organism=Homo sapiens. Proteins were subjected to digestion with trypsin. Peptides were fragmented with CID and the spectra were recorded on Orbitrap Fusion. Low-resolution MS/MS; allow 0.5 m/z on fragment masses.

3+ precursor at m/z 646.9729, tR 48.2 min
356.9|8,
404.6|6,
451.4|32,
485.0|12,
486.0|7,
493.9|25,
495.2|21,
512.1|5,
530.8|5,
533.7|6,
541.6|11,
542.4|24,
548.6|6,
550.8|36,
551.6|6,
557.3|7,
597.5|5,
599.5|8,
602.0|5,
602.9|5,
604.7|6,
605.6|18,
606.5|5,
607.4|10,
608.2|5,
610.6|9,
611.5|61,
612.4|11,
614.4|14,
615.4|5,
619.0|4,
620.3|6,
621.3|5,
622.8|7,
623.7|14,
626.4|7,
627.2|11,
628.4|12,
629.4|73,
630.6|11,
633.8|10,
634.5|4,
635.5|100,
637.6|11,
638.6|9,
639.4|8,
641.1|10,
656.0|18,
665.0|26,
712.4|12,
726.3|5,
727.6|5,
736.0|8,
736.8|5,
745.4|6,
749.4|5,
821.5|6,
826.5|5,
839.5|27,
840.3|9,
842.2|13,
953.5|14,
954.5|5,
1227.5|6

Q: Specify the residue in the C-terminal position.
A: Lysine, i.e. K.

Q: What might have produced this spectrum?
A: THGQSQSINC[Carbamidomethyl]NTC[Carbamidomethyl]K[TMTpro]
Assignment confidence: secure

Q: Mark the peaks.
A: [(611.5, "y2"), (550.8, "y6 2+"), (451.4, "y1"), (839.5, "b8"), (665.0, "b12 2+"), (493.9, "y5 2+"), (656.0, "b12-H2O 2+"), (953.5, "b9"), (614.4, "b11 2+"), (712.4, "y3"), (612.4, "y2 isotope"), (641.1, "parent-H2O 3+"), (607.4, "y7 2+"), (840.3, "b8 isotope"), (736.0, "b13-H2O 2+"), (356.9, "y3 2+"), (639.4, "b6"), (557.3, "b10 2+"), (821.5, "b8-H2O"), (1227.5, "b11"), (826.5, "y4"), (726.3, "b7"), (954.5, "b9 isotope"), (749.4, "y10-H2O 2+")]